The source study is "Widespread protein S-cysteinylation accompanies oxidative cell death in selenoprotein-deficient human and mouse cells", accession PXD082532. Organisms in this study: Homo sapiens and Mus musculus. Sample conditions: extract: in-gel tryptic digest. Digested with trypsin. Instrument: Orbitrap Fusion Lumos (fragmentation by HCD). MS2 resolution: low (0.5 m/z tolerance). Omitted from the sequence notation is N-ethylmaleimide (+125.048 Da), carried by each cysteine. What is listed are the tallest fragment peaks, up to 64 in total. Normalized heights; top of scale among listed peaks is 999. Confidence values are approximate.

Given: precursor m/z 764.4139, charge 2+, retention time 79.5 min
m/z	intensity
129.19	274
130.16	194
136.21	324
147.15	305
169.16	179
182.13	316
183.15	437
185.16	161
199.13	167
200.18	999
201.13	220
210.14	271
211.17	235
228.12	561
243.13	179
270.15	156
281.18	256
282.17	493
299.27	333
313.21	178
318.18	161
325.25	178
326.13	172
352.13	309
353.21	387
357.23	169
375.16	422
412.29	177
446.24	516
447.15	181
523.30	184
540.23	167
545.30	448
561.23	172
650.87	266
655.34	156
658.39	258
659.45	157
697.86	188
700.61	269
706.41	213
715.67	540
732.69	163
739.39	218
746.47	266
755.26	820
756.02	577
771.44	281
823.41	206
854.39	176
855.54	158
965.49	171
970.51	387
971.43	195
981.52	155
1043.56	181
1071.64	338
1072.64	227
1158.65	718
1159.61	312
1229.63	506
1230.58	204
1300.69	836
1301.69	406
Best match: QVAASTAQLLVACK 0.99
Formula: C66H114N18O21S; Mass error: +0.4 ppm; Explained intensity: 64%; Bond coverage: 12 of 13; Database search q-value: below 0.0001; Measured neutral mass: 1526.813 Da
Fragment assignments: 200.18 is a2, 1300.69 is y12, 755.26 is precursor-H2O²⁺, 1158.65 is y10, 228.12 is b2, 446.24 is y3, 1229.63 is y11, 282.17 is b3-NH3, 545.30 is y4, 375.16 is y2, 1301.69 is y12 13C, 970.51 is y8, 353.21 is b4-NH3, 1071.64 is y9, 299.27 is b3, 1159.61 is y10 13C, 352.13 is b4-H2O, 147.15 is y1, 771.44 is y6, 129.19 is y1-H2O, 210.14 is b2-H2O, 700.61 is y13²⁺, 650.87 is y12²⁺, 658.39 is y5, 281.18 is b3-H2O, 1072.64 is y9 13C, 739.39 is b8-H2O, 1230.58 is y11 13C, 971.43 is y8 13C, 447.15 is y3 13C, 965.49 is b10-H2O, 357.23 is y2-H2O, 540.23 is b6-H2O